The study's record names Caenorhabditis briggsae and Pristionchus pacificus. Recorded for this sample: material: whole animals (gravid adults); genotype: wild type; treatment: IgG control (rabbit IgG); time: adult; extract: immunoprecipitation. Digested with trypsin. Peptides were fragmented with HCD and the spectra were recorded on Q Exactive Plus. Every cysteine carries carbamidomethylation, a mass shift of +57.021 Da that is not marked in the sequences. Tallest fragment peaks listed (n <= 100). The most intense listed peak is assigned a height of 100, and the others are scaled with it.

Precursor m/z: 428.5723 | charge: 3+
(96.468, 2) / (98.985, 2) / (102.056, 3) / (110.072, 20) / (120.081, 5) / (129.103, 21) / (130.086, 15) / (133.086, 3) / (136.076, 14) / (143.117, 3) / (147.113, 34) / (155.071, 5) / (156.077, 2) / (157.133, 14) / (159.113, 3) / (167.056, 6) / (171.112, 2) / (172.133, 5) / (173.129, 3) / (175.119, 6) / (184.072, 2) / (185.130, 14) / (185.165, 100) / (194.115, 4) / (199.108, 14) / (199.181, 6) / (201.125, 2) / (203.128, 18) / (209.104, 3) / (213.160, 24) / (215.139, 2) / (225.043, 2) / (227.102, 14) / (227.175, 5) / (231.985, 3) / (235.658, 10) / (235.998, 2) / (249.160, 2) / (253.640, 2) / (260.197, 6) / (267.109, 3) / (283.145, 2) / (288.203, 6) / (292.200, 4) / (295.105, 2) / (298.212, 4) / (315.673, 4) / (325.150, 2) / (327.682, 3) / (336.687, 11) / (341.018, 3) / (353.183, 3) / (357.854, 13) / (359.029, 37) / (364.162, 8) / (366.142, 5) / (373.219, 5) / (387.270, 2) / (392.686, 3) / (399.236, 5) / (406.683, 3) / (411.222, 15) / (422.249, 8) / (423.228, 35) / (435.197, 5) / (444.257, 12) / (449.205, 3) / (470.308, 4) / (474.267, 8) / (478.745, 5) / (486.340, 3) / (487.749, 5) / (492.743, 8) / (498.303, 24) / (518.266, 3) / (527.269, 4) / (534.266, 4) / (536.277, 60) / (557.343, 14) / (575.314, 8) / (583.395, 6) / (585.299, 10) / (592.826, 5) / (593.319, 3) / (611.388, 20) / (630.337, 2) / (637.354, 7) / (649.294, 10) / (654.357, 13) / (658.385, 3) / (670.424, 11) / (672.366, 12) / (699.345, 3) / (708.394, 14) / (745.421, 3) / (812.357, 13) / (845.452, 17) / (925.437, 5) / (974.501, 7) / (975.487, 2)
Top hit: VLPEHAVDYIK, probability 99%
PTMs: none; Precursor error: +2.3 ppm; Backbone bonds with an ion: 8 of 10; Protein: Propionyl-CoA carboxylase alpha chain, mitochondrial (WBGene00113354, A0A2A6BGC9); Organism: Pristionchus pacificus; Observed mass: 1282.695 Da; Order not shown by the fragments: V7-Y9
Fragment annotation: immonium E at 102.056, immonium H at 110.072, y1-H2O at 129.103, y1-NH3 at 130.086, immonium Y at 136.076, int AV-CO at 143.117, y1 at 147.113, int AV at 171.112, a2 at 185.165, int PE-CO at 199.108, int HA at 209.104, b2 at 213.160, int PE at 227.102, y2 at 260.197, int EH at 267.109, b3-H2O at 292.200, y9+++ at 357.854, int PEH at 364.162, y7++ at 423.228, int PEHA at 435.197, int AVDY at 449.205, y8-H2O++ at 478.745, y8++ at 487.749, y9-H2O++ at 527.269, int PEHAV at 534.266, y9++ at 536.277, y10++ at 592.826, y5 at 637.354, int PEHAVD at 649.294, y6 at 708.394, y7 at 845.452, y8 at 974.501